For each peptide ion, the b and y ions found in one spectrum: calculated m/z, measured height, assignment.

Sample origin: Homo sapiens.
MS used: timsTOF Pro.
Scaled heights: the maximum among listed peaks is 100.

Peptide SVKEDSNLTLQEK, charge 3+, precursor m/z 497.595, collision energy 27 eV
404.214	50	y3
444.245	59	b4
517.298	49	y4
559.272	54	b5
618.346	100	y5
646.304	31	b6
652.838	45	y11++
731.430	26	y6
760.347	34	b7
873.431	15	b8
1176.574	29	y10

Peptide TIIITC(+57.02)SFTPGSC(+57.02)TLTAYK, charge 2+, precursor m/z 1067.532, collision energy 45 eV
215.139	41	b2
310.176	37	y2
328.223	45	b3
441.307	38	b4
542.355	70	b5
702.385	22	b6
789.417	48	b7
856.423	56	y7
936.486	33	b8
943.455	22	y8
1000.477	32	y9
1037.534	71	b9
1097.530	100	y10
1198.577	14	y11
1278.640	27	b12
1432.678	22	y13
1592.708	56	y14
1693.756	11	y15

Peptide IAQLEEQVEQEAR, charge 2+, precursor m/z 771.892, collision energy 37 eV
246.156	16	y2
313.187	68	b3
375.199	22	y3
426.271	16	b4
503.257	68	y4
555.314	45	b5
632.300	100	y5
684.356	11	b6
731.368	79	y6
812.415	12	b7
859.427	25	y7
911.483	26	b8
988.469	43	y8
1040.526	6	b9
1117.512	90	y9
1168.584	7	b10
1230.596	55	y10
1297.627	9	b11
1358.655	10	y11
1368.664	8	b12
1429.692	11	y12

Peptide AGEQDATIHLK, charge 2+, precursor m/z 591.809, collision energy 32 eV
258.108	43	b3
260.197	53	y2
397.256	37	y3
501.194	49	b5
510.340	29	y4
611.388	100	y5
682.425	46	y6
797.452	72	y7
923.422	29	b9
925.510	58	y8
1036.506	46	b10
1054.553	40	y9
1111.574	59	y10

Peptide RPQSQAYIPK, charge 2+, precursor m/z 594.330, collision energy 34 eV
244.166	44	y2
357.250	61	y3
469.252	32	b4
520.313	29	y4
597.310	37	b5
668.347	80	b6
831.411	91	b7
944.495	100	b8

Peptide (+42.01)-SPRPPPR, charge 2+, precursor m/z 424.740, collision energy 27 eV
272.172	42	y2
369.224	82	y3
383.204	81	b3
466.277	100	y4
480.257	30	b4
577.309	31	b5
674.362	45	b6
719.431	16	y6

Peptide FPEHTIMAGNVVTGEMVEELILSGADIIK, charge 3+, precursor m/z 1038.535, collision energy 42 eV
488.308	14	y4
511.230	23	b4
599.290	10	b11++
616.366	43	y6
650.872	47	y12++
703.398	48	y7
816.483	100	y8
929.567	29	y9
1042.651	6	y10
1093.019	67	b20++
1171.693	37	y11
1197.572	27	b11
1300.736	27	y12
1583.752	24	b15

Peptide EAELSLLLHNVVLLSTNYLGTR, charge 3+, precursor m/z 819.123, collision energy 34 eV
333.188	89	y3
446.272	77	y4
512.775	100	y9++
569.317	63	y10++
609.336	62	y5
610.338	70	b11++
659.872	73	b12++
716.414	63	b13++
723.378	37	y6
793.936	6	y14++
824.426	29	y7
850.478	83	y15++
911.458	33	y8
1024.542	42	y9
1120.600	39	b10
1128.141	46	y20++
1236.695	25	y11